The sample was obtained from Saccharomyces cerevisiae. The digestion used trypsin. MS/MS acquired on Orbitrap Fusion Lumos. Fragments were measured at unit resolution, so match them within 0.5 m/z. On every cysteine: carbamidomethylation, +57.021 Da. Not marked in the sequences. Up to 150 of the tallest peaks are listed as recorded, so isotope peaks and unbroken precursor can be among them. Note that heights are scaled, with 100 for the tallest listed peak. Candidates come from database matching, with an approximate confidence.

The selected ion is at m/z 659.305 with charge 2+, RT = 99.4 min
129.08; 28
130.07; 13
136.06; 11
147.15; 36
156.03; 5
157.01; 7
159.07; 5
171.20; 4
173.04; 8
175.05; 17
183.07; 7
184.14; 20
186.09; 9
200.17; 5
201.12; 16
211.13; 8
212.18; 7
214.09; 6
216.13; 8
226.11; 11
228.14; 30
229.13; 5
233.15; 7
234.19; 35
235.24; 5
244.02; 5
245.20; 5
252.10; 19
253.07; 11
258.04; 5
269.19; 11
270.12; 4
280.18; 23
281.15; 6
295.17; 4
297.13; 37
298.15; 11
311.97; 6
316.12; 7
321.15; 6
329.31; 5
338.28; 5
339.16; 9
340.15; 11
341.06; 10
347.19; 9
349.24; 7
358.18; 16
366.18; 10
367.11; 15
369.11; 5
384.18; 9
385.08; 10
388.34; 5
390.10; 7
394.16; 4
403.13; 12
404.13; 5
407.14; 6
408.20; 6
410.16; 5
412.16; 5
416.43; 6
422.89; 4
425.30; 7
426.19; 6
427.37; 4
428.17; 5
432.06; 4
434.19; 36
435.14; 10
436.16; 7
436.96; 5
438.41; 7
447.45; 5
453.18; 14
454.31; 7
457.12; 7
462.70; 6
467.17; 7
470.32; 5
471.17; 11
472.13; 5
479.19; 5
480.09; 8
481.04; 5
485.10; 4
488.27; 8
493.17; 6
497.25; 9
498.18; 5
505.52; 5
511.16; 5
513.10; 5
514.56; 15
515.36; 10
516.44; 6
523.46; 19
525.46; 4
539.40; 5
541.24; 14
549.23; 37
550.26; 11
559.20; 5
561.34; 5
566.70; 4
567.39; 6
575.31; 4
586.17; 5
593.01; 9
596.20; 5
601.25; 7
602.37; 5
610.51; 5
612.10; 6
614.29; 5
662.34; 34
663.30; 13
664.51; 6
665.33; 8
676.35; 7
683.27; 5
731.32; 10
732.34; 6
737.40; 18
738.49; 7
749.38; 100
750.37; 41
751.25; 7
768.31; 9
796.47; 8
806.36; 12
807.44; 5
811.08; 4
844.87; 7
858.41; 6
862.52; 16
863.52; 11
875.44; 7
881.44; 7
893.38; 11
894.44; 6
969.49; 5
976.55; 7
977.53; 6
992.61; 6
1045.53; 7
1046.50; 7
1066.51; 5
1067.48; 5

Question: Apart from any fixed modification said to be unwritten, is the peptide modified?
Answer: The answer is yes: phosphorylation on S3.

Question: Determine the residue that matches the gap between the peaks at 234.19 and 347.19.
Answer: Difference 113.00, in line with leucine or isoleucine (L/I) (residue mass 113.08).

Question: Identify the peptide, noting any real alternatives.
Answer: SSS(+79.97)NLSLDSLSK - 0.85 / SS(+79.97)SNLSLDSLSK - 0.05
The doubt is over which residue is modified.

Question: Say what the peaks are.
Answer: y(2) at 234.19 | y(3) at 347.19 | y(4) at 434.19 | y(5) at 549.23 | y(6) at 662.34 | y(7) at 749.38 | y(8) at 862.52 | y(9) at 976.55 | b(2) at 175.05 | y(1)-H2O at 129.08 | y(2)-H2O at 216.13 | y(10)-H3PO4 at 1045.53 | y(10)-H3PO4^2+ at 523.46 | b(2)-H2O at 157.01 | b(3)-H3PO4 at 244.02 | b(4)-H3PO4 at 358.18 | b(5)-H3PO4 at 471.17 | b(10)-H2O at 1066.51 | a(4) at 428.17 | a(5) at 541.24 | y(1) or a(2) at 147.15 | y(4) isotope at 435.14 | y(5) isotope at 550.26 | y(6) isotope at 663.30 | y(7) isotope at 750.37 | y(8) isotope at 863.52